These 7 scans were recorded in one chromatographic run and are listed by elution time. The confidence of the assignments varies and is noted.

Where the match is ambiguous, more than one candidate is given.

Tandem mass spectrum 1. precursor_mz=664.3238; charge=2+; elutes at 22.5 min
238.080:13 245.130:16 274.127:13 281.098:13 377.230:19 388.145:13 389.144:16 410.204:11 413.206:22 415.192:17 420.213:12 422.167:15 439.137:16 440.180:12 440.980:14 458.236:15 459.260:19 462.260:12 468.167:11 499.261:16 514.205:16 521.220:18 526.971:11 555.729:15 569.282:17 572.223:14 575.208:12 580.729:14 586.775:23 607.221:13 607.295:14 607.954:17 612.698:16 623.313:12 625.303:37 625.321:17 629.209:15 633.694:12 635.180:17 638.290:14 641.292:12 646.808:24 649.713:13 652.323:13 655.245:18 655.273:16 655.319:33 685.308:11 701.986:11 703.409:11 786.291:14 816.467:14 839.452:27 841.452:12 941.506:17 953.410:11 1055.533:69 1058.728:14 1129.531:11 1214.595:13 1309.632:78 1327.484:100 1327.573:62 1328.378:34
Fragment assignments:
  462.260 y4
  625.321 y5
  839.452 y7
  1055.533 y9
  607.295 y11++
  388.145 b4
  953.410 b9
  572.223 b6-H2O
  685.308 b7-H2O
  655.319 prec-H2O++
Proposed sequence: NSADTTIYSVEK [firm, 99%]
Matched intensity: 18%

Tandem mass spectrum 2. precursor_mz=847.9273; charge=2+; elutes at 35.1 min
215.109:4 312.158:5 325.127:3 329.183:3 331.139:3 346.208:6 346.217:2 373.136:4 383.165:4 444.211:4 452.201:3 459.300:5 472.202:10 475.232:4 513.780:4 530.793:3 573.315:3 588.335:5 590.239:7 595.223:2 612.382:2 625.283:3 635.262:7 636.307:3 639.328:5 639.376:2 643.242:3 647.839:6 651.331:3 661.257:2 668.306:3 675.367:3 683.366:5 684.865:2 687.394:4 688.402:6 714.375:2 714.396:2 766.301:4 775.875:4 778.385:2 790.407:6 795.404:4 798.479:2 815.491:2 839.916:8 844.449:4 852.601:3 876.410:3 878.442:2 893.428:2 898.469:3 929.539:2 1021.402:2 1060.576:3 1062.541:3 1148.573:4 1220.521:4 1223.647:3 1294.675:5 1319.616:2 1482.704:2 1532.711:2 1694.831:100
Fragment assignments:
  346.208 y3
  459.300 y4
  588.335 y5
  687.394 y6
  815.491 y7
  929.539 y8
  1060.576 y9
  530.793 y9++
  1223.647 y10
  1294.675 y11
  647.839 y11++
  683.366 y12++
  790.407 y14++
  472.202 b5
  635.262 b6
  766.301 b7
  329.183 y3-NH3
  798.479 y7-NH3
  639.328 y11-NH3++
  1694.831 prec
Proposed sequence: DVDAAYMNKVELQAK [firm, 99%]
Matched intensity: 56%

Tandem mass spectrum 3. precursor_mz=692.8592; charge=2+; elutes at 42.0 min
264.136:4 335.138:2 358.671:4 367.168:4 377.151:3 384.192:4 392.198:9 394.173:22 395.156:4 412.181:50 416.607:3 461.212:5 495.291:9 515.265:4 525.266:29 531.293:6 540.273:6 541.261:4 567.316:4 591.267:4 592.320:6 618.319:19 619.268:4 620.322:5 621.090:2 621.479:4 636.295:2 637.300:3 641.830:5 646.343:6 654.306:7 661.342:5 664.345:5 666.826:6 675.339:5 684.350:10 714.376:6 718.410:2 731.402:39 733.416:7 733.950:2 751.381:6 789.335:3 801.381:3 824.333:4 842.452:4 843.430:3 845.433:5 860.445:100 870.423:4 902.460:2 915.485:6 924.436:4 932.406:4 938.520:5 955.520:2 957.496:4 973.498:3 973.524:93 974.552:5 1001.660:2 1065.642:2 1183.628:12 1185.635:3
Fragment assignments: -
Proposed sequence: no reliable match

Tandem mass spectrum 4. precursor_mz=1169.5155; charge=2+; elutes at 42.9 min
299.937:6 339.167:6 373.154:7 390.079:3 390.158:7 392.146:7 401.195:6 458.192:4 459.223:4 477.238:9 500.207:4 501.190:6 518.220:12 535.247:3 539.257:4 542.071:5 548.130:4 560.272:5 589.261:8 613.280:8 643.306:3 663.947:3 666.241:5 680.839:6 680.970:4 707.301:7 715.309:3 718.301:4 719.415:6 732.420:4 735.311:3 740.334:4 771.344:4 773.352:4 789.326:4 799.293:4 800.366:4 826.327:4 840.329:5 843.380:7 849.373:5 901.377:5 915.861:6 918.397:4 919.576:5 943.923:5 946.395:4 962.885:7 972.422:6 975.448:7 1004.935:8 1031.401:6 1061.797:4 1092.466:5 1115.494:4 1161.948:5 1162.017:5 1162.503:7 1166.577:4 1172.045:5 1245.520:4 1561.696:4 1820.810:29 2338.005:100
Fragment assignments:
  390.158 y3
  518.220 y4
  589.261 y5
  718.301 y6
  789.326 y7
  392.146 b3
  707.301 b6
  849.373 b8
  1092.466 b10
  1820.810 b17
  500.207 y4-H2O
  501.190 y4-NH3
  843.380 y16-NH3++
  946.395 b9-NH3
  2338.005 prec
Proposed sequence: FDELMAAANEEKEAAEAQEQN [good, 90%]
Matched intensity: 47%

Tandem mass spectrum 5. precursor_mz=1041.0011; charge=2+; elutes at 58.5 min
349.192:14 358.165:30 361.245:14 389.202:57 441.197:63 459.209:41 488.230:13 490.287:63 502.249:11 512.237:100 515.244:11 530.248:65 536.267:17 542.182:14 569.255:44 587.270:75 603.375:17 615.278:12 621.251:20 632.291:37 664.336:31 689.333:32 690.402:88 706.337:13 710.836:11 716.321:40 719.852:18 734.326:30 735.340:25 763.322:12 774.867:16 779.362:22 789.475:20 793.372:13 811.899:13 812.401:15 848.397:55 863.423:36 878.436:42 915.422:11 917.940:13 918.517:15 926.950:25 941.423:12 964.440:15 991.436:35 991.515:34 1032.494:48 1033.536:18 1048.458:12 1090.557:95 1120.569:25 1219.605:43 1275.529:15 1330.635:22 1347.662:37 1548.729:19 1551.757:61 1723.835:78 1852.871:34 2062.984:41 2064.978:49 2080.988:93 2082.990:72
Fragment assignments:
  361.245 y3
  490.287 y4
  603.375 y5
  690.402 y6
  789.475 y7
  918.517 y8
  1033.536 y9
  1090.557 y10
  1219.605 y11
  1347.662 y12
  1551.757 y14
  811.899 y15++
  1723.835 y16
  1852.871 y17
  926.950 y17++
  358.165 b3
  459.209 b4
  530.248 b5
  587.270 b6
  734.326 b7
  991.436 b9
  1048.458 b10
  1330.635 y12-NH3
  917.940 y17-H2O++
  441.197 b4-H2O
  512.237 b5-H2O
  569.255 b6-H2O
  716.321 b7-H2O
  502.249 a5
  706.337 a7
  1032.494 prec-NH3++
  2080.988 prec
  812.401 y15++ isotope
Proposed sequence: DIETAGFQEGDEVSLETLK [firm, 99%]
Matched intensity: 63%

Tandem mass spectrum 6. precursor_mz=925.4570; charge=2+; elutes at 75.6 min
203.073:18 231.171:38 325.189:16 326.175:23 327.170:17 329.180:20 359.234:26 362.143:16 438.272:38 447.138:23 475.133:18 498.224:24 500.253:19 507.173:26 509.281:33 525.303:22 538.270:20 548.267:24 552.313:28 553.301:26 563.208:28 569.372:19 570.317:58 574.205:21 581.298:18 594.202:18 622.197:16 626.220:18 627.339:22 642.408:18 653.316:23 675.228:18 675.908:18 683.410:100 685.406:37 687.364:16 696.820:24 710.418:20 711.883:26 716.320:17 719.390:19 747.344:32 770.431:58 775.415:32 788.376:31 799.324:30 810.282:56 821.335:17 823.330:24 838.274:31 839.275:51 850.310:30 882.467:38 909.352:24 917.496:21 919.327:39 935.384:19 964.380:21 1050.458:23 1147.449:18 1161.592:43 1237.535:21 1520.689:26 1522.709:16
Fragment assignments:
  231.171 y2
  570.317 b5
  683.410 b6
  770.431 b7
  917.496 b8
  1161.592 b10
  1520.689 b13
  325.189 b3-H2O
  326.175 b3-NH3
  438.272 b4-H2O
  552.313 b5-H2O
  553.301 b5-NH3
  329.180 internal TLN
  475.133 internal EDDD
  507.173 internal FEDD
Proposed sequence: LQTLNLSFEDDDEVLV [good, 90%]
Matched intensity: 31%

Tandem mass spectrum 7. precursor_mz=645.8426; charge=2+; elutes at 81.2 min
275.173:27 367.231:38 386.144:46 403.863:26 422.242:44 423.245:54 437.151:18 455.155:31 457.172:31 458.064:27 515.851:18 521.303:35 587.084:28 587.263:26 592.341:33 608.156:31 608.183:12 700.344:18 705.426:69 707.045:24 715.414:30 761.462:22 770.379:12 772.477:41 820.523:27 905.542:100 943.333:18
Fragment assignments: -
Proposed sequence: not identified

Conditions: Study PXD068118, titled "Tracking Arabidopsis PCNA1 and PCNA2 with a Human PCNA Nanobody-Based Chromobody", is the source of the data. Species of origin: Arabidopsis thaliana. Sample details: material: flower buds; treatment: pull-down with RFP-Trap; extract: formaldehyde cross-linked RFP-Trap immunoprecipitate. Protein cleavage by trypsin. Acquisition instrument: timsTOF Pro 2.